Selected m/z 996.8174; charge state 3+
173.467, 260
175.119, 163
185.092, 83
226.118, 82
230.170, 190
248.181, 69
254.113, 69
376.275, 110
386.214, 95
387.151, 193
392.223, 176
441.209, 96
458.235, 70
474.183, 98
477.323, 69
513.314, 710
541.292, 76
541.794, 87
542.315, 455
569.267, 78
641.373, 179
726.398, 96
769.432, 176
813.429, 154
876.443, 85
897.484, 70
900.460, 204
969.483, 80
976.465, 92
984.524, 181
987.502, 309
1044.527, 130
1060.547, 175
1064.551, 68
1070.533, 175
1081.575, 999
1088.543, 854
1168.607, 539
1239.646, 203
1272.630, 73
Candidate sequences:
#1 [TMT6plex]-PSQPSSSSTPSSDSSTASPSQQQPQIR (confidence 98%)
Calculated mass: 2987.4271 Da; Error: +1.1 ppm; Intensity explained: 85%; Bond coverage: 16 of 26; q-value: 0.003; Precursor neutral mass: 2987.430 Da; Peptide ends: one end was not made by the enzyme; Residues the ladder does not order: P1-Q3, P4-S5, P10-S11, S12-T16, P24-I26
Peak assignments: 175.119 y1 +R, 513.314 y4 +PQI, 641.373 y5 +Q, 769.432 y6 +Q, 897.484 y7 +Q, 984.524 y8 +S, 1081.575 y9 +P, 541.292 y9²⁺, 1168.607 y10 +S, 1239.646 y11 +A, 542.315 b3 +[TMT6plex]-PSQ, 726.398 b5 +PS, 813.429 b6 +S, 900.460 b7 +S, 987.502 b8 +S, 1088.543 b9 +T, 1272.630 b11 +PS, 1064.551 y9-NH3, 969.483 b8-H2O, 1070.533 b9-H2O, 1060.547 a9, 185.092 internal PS, 226.118 internal QP, 387.151 internal PSSD, 441.209 internal PSQQ, 474.183 internal PSSDS, 569.267 internal PSQQQ, 230.170 tag ion, 541.794 y9²⁺ 13C

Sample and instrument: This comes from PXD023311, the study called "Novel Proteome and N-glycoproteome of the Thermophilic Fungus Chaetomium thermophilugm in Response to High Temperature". Sample source (organism): Thermochaetoides thermophila. Enzymatic digestion was performed using trypsin. Fragmentation: HCD; instrument: Q Exactive Plus.